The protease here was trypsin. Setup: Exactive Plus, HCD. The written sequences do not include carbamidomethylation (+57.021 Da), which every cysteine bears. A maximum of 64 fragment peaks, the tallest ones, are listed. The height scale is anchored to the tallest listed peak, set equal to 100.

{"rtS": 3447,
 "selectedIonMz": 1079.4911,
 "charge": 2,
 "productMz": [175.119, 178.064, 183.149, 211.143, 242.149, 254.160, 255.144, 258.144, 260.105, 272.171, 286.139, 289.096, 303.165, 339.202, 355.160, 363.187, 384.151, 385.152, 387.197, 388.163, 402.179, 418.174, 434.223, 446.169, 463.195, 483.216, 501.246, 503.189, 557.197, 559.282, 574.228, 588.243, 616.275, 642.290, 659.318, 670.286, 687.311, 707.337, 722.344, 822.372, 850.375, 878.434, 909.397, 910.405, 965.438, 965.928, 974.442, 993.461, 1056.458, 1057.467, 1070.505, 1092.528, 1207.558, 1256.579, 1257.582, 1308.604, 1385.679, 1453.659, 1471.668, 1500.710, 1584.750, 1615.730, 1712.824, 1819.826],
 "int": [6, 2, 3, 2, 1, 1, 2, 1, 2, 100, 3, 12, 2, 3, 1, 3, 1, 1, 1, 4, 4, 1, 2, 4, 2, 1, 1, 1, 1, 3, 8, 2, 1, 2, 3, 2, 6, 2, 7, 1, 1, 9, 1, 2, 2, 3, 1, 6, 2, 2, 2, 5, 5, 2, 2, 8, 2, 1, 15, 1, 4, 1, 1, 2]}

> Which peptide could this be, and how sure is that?
ADVCQIYTDVDGVYTADPR (high)

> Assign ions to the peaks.
175.12 -> y1; 242.15 -> internal-QI; 254.16 -> y2-H2O; 255.14 -> y2-NH3; 258.14 -> a3; 260.11 -> internal-VC; 272.17 -> y2; 286.14 -> b3; 289.10 -> internal-CQ; 387.20 -> y3; 388.16 -> internal-VCQ; 402.18 -> internal-CQI; 418.17 -> a4; 446.17 -> b4; 501.25 -> internal-VCQI; 503.19 -> internal-DVCQ; 557.20 -> b5-NH3; 559.28 -> y5; 574.23 -> b5; 659.32 -> a6; 670.29 -> b6-NH3; 687.31 -> b6; 722.34 -> y6; 850.38 -> b7; 878.43 -> y8; 993.46 -> y9; 1092.53 -> y10; 1207.56 -> y11; 1308.60 -> y12; 1453.66 -> y13-H2O; 1471.67 -> y13; 1584.75 -> y14

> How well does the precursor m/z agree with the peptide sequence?
Calculated m/z: 1079.4915; error: -0.4 ppm.

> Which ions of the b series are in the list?
b3, b4, b5, b6 and b7.